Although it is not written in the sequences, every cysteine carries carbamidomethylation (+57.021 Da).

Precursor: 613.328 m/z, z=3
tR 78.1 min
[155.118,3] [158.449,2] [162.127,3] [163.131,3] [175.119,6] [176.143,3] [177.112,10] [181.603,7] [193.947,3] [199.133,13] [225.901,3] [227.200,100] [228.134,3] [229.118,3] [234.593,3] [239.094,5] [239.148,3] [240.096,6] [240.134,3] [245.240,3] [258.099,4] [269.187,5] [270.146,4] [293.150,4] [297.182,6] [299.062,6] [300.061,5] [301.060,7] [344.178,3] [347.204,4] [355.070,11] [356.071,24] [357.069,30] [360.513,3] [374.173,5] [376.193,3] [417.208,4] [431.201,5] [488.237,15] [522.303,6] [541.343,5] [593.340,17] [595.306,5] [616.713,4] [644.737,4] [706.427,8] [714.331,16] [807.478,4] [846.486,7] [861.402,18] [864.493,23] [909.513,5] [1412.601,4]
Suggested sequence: HHGGVPEFLGTLASFLR [99%]
Modifications: none | Chemical formula: C85H128N24O22 | Theoretical neutral mass: 1836.9635 Da | Intensity explained: 29% | Protein: Nuclear migration protein nudC (nudC, Q9VVA6) | Residues: 19-35
Peak annotations: 175.119 [y1] | 293.150 [b6^2] | 374.173 [PEF internal] | 431.201 [b8^2] | 488.237 [b5] | 522.303 [y4] | 593.340 [y5] | 706.427 [y6] | 714.331 [b7] | 807.478 [y7] | 846.486 [y8-18] | 861.402 [b8] | 864.493 [y8]

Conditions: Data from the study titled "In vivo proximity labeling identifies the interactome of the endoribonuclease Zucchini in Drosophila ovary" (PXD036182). The biological source of the sample is Drosophila melanogaster. The sample: material: ovary; extract: streptavidin-enriched biotinylated peptides. The sample was digested using trypsin. How were the spectra acquired? On Orbitrap Eclipse, using HCD.